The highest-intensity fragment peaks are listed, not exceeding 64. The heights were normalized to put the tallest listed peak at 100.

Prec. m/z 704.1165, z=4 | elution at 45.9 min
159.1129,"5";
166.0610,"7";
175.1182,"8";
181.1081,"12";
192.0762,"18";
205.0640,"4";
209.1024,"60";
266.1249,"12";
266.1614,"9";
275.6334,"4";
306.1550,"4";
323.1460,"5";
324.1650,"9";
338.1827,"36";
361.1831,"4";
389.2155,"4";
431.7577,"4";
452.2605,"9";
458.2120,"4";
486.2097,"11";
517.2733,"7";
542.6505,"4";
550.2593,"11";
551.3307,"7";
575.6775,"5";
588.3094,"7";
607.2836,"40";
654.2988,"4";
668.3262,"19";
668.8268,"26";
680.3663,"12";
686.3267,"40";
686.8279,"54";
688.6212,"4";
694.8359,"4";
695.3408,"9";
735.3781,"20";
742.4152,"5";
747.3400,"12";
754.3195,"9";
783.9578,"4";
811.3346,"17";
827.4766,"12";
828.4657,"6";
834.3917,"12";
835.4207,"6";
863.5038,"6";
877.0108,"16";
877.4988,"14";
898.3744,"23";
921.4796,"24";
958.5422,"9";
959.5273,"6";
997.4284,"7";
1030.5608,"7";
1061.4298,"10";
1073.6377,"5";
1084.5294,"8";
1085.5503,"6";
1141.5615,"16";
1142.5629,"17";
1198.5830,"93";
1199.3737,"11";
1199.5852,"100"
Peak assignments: 175.12: y(1); 338.18: y(2); 550.26: y(4); 275.63: y(4) 2+; 607.28: y(5); 754.32: y(6); 811.33: y(7); 898.37: y(8); 1061.43: y(9); 324.17: b(3); 452.26: b(4); 551.33: b(5); 680.37: b(6); 389.22: b(7) 2+; 742.42: b(12) 2+; 827.48: b(14) 2+; 877.01: b(15) 2+; 958.54: b(16) 2+; 1030.56: b(18) 2+; 747.34: y(7)-CH4SO; 997.43: y(9)-CH4SO; 306.16: b(3)-H2O; 159.11: a(2)
Top hit: SVHKVEPITK[+114.0429]HIGLVYSGM[+15.9949]GPDYR - 99%
Mods: a diglycine remnant of ubiquitin on K10 and oxidation on M19 | Molecular formula: C125H197N35O37S | Theoretical neutral mass: 2812.4330 Da | Bonds covered: 15 of 23 | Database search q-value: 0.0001 | Species: Mus musculus | Observed mass: 2812.437 Da

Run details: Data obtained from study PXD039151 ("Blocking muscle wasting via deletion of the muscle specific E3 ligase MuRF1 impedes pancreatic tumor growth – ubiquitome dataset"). Material from Mus musculus was analysed. Experimental condition: material: tibialis anterior muscle (pooled); extract: diGly (K-ε-GG) ubiquitin remnant peptide enrichment. Digestion enzyme: trypsin. Instrument: Orbitrap Fusion Lumos (fragmentation by HCD).